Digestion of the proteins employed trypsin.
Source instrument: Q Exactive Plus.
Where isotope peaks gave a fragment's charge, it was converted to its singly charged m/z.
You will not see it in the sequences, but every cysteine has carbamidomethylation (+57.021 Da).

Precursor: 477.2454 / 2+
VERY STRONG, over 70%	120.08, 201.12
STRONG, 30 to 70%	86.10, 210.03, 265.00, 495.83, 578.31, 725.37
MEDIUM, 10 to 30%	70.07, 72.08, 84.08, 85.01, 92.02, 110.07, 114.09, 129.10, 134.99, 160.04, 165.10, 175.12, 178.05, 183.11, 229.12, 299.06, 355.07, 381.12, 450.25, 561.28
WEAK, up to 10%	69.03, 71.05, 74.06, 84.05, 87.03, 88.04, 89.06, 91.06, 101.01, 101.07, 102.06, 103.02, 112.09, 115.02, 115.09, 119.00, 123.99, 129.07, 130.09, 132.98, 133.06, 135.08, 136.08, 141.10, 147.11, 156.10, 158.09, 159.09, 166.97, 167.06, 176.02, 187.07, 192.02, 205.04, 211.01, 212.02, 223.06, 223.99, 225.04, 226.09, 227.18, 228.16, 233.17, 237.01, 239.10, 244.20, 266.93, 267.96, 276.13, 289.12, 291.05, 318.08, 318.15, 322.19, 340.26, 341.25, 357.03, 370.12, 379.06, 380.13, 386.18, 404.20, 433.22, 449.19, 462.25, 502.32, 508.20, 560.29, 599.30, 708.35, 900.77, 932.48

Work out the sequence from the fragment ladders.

The 2+ precursor ion, m/z 477.2454, has neutral mass 952.476 Da.

y ions in order from the C-terminus, measured from water plus a proton (19.018):
y1 175.12: +156.10 = R
y2 322.19: +147.07 = F
y3 450.25: +128.06 = Q
y4 578.31: +128.06 = Q
y5 725.37: +147.06 = F
Remaining mass between the last y ion and MH+: 228.11 = possibly D + L/I, or E + V (order not shown)

That gives (228.11 Da)FQQFR; these steps do not settle the rest.

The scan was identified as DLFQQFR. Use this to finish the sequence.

228.11: DL, 228.111 by calculation
Peptide mass: 952.477 Da (calculated).

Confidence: very strong, 99%
Peak identities:
a2: 201.12
imm F: 120.08
y5: 725.37
imm L/I: 86.10
y4: 578.31
y3: 450.25
b2: 229.12
y1: 175.12
y4-NH3: 561.28
imm Q-NH3: 84.05
a1: 88.04
y2: 322.19
imm Q: 101.07
y5-NH3: 708.35
y1-NH3: 158.09
y3-NH3: 433.22
y4-H2O: 560.29
internal FQQ: 404.20
imm R-NH3: 112.09